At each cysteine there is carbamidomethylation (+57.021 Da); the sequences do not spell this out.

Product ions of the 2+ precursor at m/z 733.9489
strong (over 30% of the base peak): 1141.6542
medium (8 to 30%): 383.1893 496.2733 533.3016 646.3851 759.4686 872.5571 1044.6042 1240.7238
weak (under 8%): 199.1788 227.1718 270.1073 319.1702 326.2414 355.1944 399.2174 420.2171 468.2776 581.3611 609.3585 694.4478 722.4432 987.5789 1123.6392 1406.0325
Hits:
1) LLVPGDLLILTGSR (99%)
Mods: none
Elemental formula: C67H119N17O19
Calculated mass: 1465.8868 Da
Matched intensity: 94%
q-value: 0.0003
Order not fixed by the main ion series: G12-R14
Annotated peaks: 199.18 -> a2+, 227.17 -> b2+, 270.11 -> PGD internal, 319.17 -> y3+, 326.24 -> b3+, 383.19 -> PGDL internal, 420.22 -> y4+, 496.27 -> PGDLL internal, 533.30 -> y5+, 609.36 -> PGDLLI internal, 646.39 -> y6+, 759.47 -> y7+, 872.56 -> y8+, 987.58 -> y9+, 1044.60 -> y10+, 1123.64 -> y11-H2O+, 1141.65 -> y11+, 1240.72 -> y12+

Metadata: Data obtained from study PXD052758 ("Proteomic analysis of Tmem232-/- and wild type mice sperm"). The sample derives from Mus musculus. Experimental condition: material: sperm from caudal epididymis; time: 8 weeks old; multiplexed genotypes: Tmem232 knockout and wild type. Digestion enzyme: trypsin. Mass spectrometer: timsTOF Pro. Note that fragments of known charge are reported as if singly charged.